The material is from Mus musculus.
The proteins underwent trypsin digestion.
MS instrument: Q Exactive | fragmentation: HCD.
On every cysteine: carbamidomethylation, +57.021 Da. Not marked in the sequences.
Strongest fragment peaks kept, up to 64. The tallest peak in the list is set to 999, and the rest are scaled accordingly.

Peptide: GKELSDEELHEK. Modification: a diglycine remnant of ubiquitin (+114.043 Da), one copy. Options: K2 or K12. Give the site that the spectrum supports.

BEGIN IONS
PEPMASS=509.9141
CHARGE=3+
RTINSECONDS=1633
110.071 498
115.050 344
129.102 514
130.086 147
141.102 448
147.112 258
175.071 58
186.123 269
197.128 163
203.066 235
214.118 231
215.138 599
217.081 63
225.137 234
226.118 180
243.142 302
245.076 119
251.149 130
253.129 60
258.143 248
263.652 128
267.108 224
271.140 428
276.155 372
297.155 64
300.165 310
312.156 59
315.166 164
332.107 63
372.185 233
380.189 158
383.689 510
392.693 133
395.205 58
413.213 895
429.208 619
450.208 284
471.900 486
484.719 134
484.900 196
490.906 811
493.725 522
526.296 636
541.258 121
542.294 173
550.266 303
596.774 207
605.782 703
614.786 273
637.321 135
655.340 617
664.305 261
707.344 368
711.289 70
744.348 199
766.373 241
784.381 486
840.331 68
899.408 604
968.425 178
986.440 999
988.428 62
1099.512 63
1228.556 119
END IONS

GK[GG]ELSDEELHEK, modified at K2. The assignment to K2 agrees with y3+ at 413.213, y4+ at 526.296 and y8+ at 986.440, while the assignment to K12 does not.

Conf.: firm, 99%
Ion assignments: {"H immonium": 110.07, "y1-H2O+": 129.10, "y1-NH3+": 130.09, "y1+": 147.11, "int SD-CO": 175.07, "int SD": 203.07, "int DE-CO": 217.08, "int DE": 245.08, "int LH": 251.15, "y2-H2O+": 258.14, "y4++": 263.65, "int HE": 267.11, "y2+": 276.16, "b2+": 300.17, "b5++": 315.17, "int SDE": 332.11, "int K[GG]E": 372.19, "int ELH": 380.19, "y6-H2O++": 383.69, "y6++": 392.69, "y3-H2O+": 395.21, "y3+": 413.21, "b3+": 429.21, "y7++": 450.21, "y8-H2O++": 484.72, "y11+++": 490.91, "y8++": 493.73, "y4+": 526.30, "y9-H2O++": 541.26, "b4+": 542.29, "y9++": 550.27, "y10-H2O++": 605.78, "y10++": 614.79, "y5+": 655.34, "b6+": 744.35, "y6-H2O+": 766.37, "y6+": 784.38, "y7+": 899.41, "y8-H2O+": 968.43, "y8+": 986.44, "y10+": 1228.56}